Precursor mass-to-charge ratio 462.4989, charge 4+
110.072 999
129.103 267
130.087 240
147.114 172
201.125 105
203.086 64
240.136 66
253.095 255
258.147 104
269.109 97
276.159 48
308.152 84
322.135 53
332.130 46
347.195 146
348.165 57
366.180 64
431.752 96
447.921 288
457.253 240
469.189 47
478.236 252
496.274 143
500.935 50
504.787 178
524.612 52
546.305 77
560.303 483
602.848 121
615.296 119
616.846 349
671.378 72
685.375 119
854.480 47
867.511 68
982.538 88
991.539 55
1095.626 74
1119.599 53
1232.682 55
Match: HDLLRVQEQLHMAEK, probability 0.99
PTMs: none; Theoretical neutral mass: 1845.9520 Da; Mass error: +7.9 ppm; Protein: Leucine zipper transcription factor-like protein 1 (LZTFL1, Q9NQ48); Taxon: Homo sapiens; Precursor neutral mass: 1845.966 Da
What each peak is: 110.072 = H immonium, 560.303 = b9++, 616.846 = b10++, 129.103 = y1-H2O, 253.095 = b2, 478.236 = y4, 130.087 = y1-NH3, 457.253 = b11+++, 147.114 = y1, 347.195 = y3, 496.274 = b8++, 685.375 = b11++, 615.296 = y5, 258.147 = y2-H2O, 269.109 = int. HM, 431.752 = b7++, 308.152 = y5++, 240.136 = b4++, 366.180 = b3, 203.086 = int. MA, 348.165 = b3-H2O, 991.539 = b8, 1232.682 = b10, 1119.599 = b9, 524.612 = b13+++, 500.935 = b12+++, 276.159 = y2, 469.189 = int. HMAE, 332.130 = int. MAE

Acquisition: The origin of the sample is Homo sapiens. Protein digestion was performed with trypsin. Precursors were fragmented using HCD.